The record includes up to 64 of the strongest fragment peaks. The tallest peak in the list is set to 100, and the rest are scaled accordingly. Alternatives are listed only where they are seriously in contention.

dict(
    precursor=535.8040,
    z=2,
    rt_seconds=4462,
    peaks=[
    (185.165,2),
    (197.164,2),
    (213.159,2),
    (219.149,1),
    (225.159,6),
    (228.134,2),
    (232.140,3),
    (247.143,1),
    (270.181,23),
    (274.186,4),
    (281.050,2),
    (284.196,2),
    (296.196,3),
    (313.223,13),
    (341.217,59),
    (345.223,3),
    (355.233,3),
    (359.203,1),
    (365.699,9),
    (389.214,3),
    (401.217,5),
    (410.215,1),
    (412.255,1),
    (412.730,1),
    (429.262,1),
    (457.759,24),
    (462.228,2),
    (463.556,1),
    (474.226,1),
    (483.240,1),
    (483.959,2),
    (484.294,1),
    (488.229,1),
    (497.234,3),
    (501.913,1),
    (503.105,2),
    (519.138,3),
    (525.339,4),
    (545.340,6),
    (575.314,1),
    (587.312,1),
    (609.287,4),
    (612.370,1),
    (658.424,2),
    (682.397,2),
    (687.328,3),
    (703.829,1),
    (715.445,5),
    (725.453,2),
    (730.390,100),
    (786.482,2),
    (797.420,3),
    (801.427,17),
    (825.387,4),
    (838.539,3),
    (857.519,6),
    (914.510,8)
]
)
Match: GVLAPMLDVR, probability 0.99
Calculated mass: 1069.5954 Da
Precursor error: -1.8 ppm
Share of listed intensity explained: 74%
Order not shown by the fragments: G1-V2, P5-L7, V9-R10
Labelled peaks: 730.39: y6 | 341.22: b4 | 457.76: y8^2 | 270.18: b3 | 801.43: y7 | 313.22: a4 | 365.70: y6^2 | 914.51: y8 | 401.22: y7^2 | 274.19: y2 | 389.21: y3 | 797.42: b8 | 682.40: b7 | 213.16: int. VL | 185.17: int. VL-CO | 284.20: int. VLA

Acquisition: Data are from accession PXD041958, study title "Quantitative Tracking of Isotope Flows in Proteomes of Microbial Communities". The study develops a proteomic stable isotope probing method that identifies and quantifies 15N incorporation into thousands of proteins from microbial community samples. It was validated with acid mine drainage biofilm standards of known 15N enrichment and then used to follow 15N flow from established into regrowing biofilms over time. These runs are repeat injections of one dynamic SIP sample at the first time point. Recorded for this sample: organism: acid mine drainage microbial community; material: biofilm; time: time point 0; setting: laboratory bioreactor, 40 °C, aerobic. Cleaved with trypsin. Mass spectrometer: LTQ Orbitrap Velos. Fragmentation method: CID.